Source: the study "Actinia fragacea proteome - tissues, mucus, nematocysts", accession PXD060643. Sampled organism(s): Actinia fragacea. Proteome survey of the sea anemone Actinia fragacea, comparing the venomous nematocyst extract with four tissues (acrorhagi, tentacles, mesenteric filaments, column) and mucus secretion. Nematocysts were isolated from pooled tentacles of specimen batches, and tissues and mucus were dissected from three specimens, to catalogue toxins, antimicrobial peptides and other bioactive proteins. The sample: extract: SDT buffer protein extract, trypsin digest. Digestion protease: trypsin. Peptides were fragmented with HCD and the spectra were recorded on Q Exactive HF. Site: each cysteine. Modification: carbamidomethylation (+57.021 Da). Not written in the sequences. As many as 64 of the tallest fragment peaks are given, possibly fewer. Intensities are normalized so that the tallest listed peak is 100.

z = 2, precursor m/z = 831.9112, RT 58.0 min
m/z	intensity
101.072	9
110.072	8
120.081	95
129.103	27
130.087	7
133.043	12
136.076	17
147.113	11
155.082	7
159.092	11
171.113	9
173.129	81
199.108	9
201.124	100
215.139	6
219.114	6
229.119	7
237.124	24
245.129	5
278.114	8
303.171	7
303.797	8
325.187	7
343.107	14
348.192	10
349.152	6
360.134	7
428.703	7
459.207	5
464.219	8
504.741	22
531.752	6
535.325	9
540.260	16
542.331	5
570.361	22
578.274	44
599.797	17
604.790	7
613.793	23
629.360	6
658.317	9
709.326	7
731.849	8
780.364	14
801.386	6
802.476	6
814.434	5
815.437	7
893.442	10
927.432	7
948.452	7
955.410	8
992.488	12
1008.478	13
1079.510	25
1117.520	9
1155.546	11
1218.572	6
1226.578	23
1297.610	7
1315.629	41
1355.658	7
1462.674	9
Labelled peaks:
immonium H: 110.072
immonium F: 120.081
int(PT-CO): 171.113
a(2): 173.129
int(PT): 199.108
b(2): 201.124
y(2)-H2O: 219.114
int(LD): 229.119
y(2): 237.124
int(FP): 245.129
b(3): 348.192
y(13)(2+): 658.317
y(14)(2+): 731.849
y(8): 801.386
y(11): 1117.520
y(12): 1218.572
y(13)-H2O: 1297.610
y(13): 1315.629
b(13): 1355.658
y(14): 1462.674
Peptide matches:
- TVFPTNTTGHALDAFA | 90%
Modified residues: none | Molecular formula: C75H111N19O24 | Theoretical neutral mass: 1661.8049 Da | Mass error: +1.7 ppm | Backbone bonds with an ion: 7 of 15 | From protein: Xaa-Pro aminopeptidase 1-like isoform X1 (LOC116296816, A0A6P8I7U4) | Protein positions: 453-468